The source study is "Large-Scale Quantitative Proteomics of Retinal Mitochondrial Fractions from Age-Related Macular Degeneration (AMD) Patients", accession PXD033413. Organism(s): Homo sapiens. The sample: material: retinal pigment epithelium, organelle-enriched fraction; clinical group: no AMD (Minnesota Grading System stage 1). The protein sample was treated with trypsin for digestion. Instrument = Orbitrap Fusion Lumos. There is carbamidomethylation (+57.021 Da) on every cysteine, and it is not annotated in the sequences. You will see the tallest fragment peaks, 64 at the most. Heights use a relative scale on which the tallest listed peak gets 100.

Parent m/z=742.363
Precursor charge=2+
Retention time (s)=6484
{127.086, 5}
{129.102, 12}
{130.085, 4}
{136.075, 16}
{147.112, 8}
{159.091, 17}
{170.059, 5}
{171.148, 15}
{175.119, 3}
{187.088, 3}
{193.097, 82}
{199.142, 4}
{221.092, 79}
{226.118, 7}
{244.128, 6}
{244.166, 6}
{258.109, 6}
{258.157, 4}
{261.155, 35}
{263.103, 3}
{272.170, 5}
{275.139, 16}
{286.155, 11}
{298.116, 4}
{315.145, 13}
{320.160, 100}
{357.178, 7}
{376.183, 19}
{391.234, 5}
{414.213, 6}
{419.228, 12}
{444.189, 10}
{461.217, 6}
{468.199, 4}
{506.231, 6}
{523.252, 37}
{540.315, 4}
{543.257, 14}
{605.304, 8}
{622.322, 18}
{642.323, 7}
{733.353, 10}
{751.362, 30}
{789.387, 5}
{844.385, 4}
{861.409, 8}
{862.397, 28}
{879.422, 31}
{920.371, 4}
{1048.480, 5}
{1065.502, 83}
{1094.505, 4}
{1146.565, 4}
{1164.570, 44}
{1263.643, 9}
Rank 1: GYVVWQEVFDNK
Conf.: 0.99
Next best: -
Modified residues: none; Calculated mass: 1482.7143 Da; Share of listed intensity explained: 88%; Backbone bonds with an ion: 10 of 11; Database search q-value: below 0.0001; Protein's organism: Homo sapiens; Residues the ladder does not order: G1-Y2
Interpreted peaks:
- y1, 147.112
- y2, 261.155
- y3, 376.183
- y4, 523.252
- y5, 622.322
- y6, 751.362
- y7, 879.422
- y8, 1065.502
- y9, 1164.570
- y10, 1263.643
- b2, 221.092
- b3, 320.160
- b4, 419.228
- b5, 605.304
- b7, 862.397
- y1-H2O, 129.102
- y1-NH3, 130.085
- y2-NH3, 244.128
- y4-NH3, 506.231
- y7-H2O, 861.409
- y8-NH3, 1048.480
- y9-H2O, 1146.565
- a2, 193.097
- a4, 391.234
- int(VV-CO), 171.148
- int(VV), 199.142
- int(QE), 258.109
- int(FD), 263.103
- int(VW), 286.155
- int(WQ), 315.145
- int(QEV), 357.178
- int(VWQ), 414.213
- int(WQE), 444.189
- int(VWQE), 543.257
- imm Y, 136.075
- imm W, 159.091